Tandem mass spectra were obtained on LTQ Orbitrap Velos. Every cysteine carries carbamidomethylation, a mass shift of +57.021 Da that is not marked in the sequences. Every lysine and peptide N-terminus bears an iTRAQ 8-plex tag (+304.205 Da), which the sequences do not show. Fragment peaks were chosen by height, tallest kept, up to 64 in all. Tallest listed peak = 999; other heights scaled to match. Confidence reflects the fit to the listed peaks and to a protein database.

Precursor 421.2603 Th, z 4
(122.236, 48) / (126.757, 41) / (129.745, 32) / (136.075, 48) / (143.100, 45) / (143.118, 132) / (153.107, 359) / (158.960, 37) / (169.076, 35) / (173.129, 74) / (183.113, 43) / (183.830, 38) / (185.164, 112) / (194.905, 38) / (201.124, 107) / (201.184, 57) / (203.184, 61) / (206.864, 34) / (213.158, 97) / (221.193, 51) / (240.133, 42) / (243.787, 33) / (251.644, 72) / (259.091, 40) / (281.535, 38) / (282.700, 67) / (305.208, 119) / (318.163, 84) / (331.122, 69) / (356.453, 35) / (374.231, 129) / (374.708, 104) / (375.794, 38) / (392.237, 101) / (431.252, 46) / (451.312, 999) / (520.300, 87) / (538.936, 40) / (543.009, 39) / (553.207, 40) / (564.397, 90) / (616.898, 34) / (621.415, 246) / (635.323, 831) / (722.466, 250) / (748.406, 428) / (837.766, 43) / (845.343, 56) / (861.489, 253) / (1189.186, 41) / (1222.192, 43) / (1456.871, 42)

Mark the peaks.
y1+ 451.312
y2+ 564.397
y2++ 282.700
y3+ 621.415
y4+ 722.466
b1+ 392.237
b2+ 520.300
b3+ 635.323
b4+ 748.406
b5+ 861.489
int. VT-CO 173.129
int. VT-H2O 183.113
int. LV-CO 185.164
int. VT 201.124
int. LV 213.158
whole tag 305.208

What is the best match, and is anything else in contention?
1. SQDILVTGIK: 99%

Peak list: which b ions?
b1, b2, b3, b4 and b5.